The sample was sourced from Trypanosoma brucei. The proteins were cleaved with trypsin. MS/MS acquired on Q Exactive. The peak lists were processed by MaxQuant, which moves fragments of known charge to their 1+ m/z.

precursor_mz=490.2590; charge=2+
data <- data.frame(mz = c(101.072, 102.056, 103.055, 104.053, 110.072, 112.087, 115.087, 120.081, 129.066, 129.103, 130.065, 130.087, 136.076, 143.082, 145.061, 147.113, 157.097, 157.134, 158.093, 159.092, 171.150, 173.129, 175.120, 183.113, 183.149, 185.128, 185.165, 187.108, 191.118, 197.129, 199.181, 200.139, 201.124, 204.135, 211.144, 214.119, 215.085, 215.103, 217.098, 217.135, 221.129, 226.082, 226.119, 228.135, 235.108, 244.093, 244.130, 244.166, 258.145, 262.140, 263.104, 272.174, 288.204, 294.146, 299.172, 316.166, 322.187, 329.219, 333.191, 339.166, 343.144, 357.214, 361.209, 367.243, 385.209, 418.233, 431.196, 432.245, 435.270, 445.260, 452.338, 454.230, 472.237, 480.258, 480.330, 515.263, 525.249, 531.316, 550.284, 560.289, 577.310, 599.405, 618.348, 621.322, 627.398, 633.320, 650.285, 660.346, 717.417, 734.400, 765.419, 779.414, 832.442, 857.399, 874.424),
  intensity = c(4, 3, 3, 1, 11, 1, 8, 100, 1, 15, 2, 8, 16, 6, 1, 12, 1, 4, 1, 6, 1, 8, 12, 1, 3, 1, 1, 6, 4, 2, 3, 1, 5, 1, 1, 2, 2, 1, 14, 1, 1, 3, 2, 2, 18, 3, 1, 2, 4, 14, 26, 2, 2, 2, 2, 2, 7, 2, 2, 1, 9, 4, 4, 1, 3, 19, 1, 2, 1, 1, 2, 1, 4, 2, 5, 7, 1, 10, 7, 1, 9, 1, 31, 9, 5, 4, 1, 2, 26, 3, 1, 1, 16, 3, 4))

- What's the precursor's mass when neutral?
  M = (m/z − 1.00728) × 2 = 978.503 Da.

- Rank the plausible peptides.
  FDVSLGVDK (99%)

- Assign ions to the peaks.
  [(120.081, "imm. F"), (129.103, "y1-H2O"), (130.087, "y1-NH3"), (147.113, "y1"), (157.097, "internal-GV"), (173.129, "internal-SL-CO"), (183.113, "internal-SL-H2O"), (187.108, "internal-VS"), (201.124, "internal-SL"), (215.103, "internal-DV"), (235.108, "a2"), (244.130, "y2-H2O"), (258.145, "internal-SLG"), (262.140, "y2"), (263.104, "b2"), (357.214, "internal-VSLG"), (361.209, "y3"), (385.209, "internal-LGVD"), (418.233, "y4"), (431.196, "b4-H2O"), (531.316, "y5"), (618.348, "y6"), (717.417, "y7"), (832.442, "y8")]

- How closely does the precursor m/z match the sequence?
  By calculation the m/z is 490.2584, which means an error of +1.3 ppm.

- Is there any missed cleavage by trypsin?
  No, none.

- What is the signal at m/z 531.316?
  mz=531.316; ion=y5; description=the last 5 residues (LGVDK), charge 1+